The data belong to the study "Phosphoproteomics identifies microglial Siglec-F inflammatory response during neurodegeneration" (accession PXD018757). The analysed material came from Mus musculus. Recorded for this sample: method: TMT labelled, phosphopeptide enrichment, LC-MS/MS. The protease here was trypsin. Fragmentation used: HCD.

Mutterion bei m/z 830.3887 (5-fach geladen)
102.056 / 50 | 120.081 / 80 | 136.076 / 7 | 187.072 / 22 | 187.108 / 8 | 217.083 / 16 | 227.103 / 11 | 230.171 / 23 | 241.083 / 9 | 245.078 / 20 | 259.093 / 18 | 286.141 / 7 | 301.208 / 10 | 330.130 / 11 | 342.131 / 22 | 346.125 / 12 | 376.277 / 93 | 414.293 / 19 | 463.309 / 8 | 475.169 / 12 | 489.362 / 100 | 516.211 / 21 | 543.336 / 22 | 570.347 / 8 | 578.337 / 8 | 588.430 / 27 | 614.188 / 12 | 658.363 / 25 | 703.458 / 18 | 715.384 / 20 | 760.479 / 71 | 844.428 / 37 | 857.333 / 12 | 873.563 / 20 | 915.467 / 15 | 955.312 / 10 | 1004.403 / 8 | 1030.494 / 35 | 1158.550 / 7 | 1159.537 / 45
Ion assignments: E immonium 102.056, F immonium 120.081, GE internal 187.072, VS internal 187.108, SE internal 217.083, EP internal 227.103, cleaved tag 230.171, EE-H2O internal 241.083, DE internal 245.078, EE internal 259.093, LGD internal 286.141, b1 301.208, VDD internal 330.130, DEP internal 342.131, SEE internal 346.125, y1 376.277, b2 414.293, SEEE internal 475.169, y2 489.362, b3 543.336, y3 588.430, PS(ph)FSD internal 614.188, y4 703.458, y5 760.479, y6 873.563, b9 1158.550
Proposed sequence: (tmt)-ALENGEADEPS(ph)FSDPEDFVDDVSEEELLGDVLK(tmt) (low); or (tmt)-ALENGEADEPSFS(ph)DPEDFVDDVSEEELLGDVLK(tmt) (very low); or (tmt)-ALENGEADEPSFSDPEDFVDDVS(ph)EEELLGDVLK(tmt) (very low)
Protein match: Eukaryotic translation initiation factor 3 subunit B (Eif3b, Q8JZQ9)
Organism: Mus musculus